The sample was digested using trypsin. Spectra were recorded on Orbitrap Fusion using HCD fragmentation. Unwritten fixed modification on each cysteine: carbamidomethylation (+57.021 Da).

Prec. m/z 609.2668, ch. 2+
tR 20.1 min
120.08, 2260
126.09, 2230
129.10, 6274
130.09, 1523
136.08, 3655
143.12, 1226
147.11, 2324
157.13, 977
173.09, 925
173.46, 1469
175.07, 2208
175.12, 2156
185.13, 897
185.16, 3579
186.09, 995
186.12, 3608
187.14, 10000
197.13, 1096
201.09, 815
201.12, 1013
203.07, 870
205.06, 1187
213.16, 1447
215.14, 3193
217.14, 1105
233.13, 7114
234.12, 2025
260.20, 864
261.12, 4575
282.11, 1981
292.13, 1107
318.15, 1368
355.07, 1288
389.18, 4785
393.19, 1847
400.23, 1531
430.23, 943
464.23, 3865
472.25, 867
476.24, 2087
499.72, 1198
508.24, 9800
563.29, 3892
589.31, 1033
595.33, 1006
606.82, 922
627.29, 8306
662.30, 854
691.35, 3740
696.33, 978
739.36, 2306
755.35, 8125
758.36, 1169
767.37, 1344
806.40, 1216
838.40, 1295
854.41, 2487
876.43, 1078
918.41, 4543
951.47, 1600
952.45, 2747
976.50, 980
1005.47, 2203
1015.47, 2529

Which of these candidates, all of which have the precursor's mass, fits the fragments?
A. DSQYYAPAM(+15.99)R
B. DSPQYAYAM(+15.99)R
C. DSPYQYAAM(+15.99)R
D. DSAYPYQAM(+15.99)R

C.

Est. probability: 99%
Matched peaks: immonium Y at 136.08; a(2) at 175.07; y(1) at 175.12; b(2) at 203.07; b(3)-18 at 282.11; internal PYQ at 389.18; y(3) at 393.19; y(4)-64 at 400.23; y(4) at 464.23; y(8)-64^2 at 476.24; y(8)-17^2 at 499.72; y(8)^2 at 508.24; y(5)-64 at 563.29; y(5) at 627.29; y(6)-64 at 691.35; y(6) at 755.35; y(7)-64 at 854.41; y(7) at 918.41; y(8)-64 at 951.47; y(8) at 1015.47